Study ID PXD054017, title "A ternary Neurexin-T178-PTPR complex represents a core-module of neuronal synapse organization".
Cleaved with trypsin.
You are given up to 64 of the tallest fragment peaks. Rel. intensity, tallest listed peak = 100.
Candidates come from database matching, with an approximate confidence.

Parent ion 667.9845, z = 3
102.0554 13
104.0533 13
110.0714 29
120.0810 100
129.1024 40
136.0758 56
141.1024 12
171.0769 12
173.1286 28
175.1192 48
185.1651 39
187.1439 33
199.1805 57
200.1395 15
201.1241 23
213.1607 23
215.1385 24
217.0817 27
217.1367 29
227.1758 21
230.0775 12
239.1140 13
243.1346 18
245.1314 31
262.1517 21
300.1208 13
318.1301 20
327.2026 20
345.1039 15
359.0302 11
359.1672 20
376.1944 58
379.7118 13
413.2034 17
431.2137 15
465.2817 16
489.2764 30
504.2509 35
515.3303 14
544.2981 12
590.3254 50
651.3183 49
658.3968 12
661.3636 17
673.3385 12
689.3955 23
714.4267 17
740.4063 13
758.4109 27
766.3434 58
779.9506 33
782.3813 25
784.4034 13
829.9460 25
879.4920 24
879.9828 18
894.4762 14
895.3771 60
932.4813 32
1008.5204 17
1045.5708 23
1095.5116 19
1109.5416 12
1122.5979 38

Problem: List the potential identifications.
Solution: TDTLIEYASLEDFQNSR
Conf.: 99%
Next best: nothing close

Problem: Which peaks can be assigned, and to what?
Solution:
m/z 120.08: immonium F
m/z 895.38: y7
m/z 376.19: y3
m/z 766.34: y6
m/z 136.08: immonium Y
m/z 651.32: y5
m/z 175.12: y1
m/z 504.25: y4
m/z 217.08: b2
m/z 262.15: y2
m/z 318.13: b3
m/z 359.17: y3-NH3
m/z 1095.51: y9
m/z 413.20: b4-H2O
m/z 431.21: b4
m/z 102.06: immonium E
m/z 300.12: b3-H2O
m/z 544.30: b5
m/z 673.34: b6

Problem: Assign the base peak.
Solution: Identity of m/z 120.0810: immonium F - the immonium ion of phenylalanine.

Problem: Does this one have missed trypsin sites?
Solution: Zero missed sites.

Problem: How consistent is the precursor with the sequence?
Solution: We calculate m/z 667.9848, so the error is -0.5 ppm.